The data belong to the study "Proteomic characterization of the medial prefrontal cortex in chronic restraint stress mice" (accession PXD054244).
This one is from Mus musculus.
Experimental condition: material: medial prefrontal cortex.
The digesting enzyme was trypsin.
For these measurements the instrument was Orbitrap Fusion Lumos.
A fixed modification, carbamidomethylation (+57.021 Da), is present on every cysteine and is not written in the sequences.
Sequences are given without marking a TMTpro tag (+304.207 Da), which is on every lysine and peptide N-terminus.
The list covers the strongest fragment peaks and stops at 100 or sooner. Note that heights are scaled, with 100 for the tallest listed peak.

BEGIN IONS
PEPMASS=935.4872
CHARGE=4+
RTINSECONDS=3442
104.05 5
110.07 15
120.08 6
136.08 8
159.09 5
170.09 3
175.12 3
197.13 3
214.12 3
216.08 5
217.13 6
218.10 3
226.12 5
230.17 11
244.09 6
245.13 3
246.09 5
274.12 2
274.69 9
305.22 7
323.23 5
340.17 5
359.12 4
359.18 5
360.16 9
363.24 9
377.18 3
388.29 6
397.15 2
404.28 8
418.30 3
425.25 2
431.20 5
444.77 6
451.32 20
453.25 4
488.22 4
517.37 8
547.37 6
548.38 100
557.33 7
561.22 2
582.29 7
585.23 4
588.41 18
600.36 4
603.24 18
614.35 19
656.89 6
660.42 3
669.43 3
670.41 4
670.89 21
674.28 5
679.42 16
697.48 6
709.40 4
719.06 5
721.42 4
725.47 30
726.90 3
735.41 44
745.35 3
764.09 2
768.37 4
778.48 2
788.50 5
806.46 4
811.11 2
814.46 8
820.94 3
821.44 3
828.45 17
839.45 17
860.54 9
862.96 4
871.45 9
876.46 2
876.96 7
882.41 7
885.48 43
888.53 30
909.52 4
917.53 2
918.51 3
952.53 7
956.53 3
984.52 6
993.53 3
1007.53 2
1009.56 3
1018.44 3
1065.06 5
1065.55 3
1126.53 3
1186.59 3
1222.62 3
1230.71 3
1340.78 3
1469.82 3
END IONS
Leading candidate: VLAHYPQNIEWNPFDQDAVNMLCMPK, probability 90%
PTMs: only the fixed ones | Chemical formula: C156[13C]14H258N38[15N]4O46S3 | Error: +14.5 ppm | Bond coverage: 19 of 25 | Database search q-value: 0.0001 | Observed mass: 3737.920 Da | Stretches of unproven order: P6-Q7, P13-F14, Q16-D17, A18-M21
Peak annotations: 451.32 = y1, 548.38 = y2, 274.69 = y2++, 679.42 = y3, 839.45 = y4, 952.53 = y5, 404.28 = b1, 517.37 = b2, 588.41 = b3, 725.47 = b4, 363.24 = b4++, 888.53 = b5, 444.77 = b5++, 557.33 = b7++, 614.35 = b8++, 1340.78 = b9, 670.89 = b9++, 1469.82 = b10, 735.41 = b10++, 828.45 = b11++, 885.48 = b12++, 1007.53 = b14++, 1065.06 = b15++, 1186.59 = b17++, 821.44 = y4-H2O, 1126.53 = y16-H2O++, 726.90 = b10-NH3++, 876.46 = b12-H2O++, 876.96 = b12-NH3++, 860.54 = a5, 214.12 = int(VN), 217.13 = int(PF-CO), 218.10 = int(NM-CO), 226.12 = int(PQ), 244.09 = int(DQ), 245.13 = int(PF), 246.09 = int(NM), 274.12 = int(LC), 340.17 = int(PQN), 359.12 = int(DQD), 359.18 = int(NPF), 360.16 = int(PFD), 453.25 = int(PQNI), 488.22 = int(PFDQ), 603.24 = int(PFDQD), 674.28 = int(PFDQDA), 768.37 = int(PQNIEW), 104.05 = imm. M, 110.07 = imm. H, 120.08 = imm. F, 136.08 = imm. Y, 159.09 = imm. W, 305.22 = intact tag